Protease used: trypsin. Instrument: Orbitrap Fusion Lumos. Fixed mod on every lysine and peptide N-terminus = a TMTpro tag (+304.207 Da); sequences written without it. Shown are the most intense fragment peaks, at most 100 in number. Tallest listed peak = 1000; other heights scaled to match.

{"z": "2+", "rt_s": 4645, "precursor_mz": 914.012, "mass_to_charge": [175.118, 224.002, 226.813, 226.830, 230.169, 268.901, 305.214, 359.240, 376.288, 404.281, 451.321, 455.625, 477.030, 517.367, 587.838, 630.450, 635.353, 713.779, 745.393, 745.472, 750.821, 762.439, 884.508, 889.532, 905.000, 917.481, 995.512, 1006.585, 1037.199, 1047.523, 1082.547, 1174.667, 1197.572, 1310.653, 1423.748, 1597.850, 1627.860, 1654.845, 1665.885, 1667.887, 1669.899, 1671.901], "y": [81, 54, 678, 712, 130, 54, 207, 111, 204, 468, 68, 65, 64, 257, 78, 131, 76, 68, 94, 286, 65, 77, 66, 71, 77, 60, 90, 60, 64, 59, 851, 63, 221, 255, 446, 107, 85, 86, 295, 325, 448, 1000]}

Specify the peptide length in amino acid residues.
Residue count: 14.

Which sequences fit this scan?
VILDSGTTTFEIAR - 0.99

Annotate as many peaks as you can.
175.12 y(1), 359.24 y(3), 635.35 y(5), 995.51 y(9), 1082.55 y(10), 1197.57 y(11), 1310.65 y(12), 1423.75 y(13), 404.28 b(1), 517.37 b(2), 630.45 b(3), 745.47 b(4), 889.53 b(6), 1174.67 b(9)-H2O, 376.29 a(1), 905.00 precursor-H2O^2, 305.21 cleaved tag

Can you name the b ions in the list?
b1, b2, b3, b4 and b6.

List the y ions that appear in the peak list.
y1, y3, y5, y9, y10, y11, y12 and y13.

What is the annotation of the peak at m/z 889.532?
For m/z 889.532, the assignment is b(6): the first 6 residues (VILDSG), charge 1+.

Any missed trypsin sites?
No, none.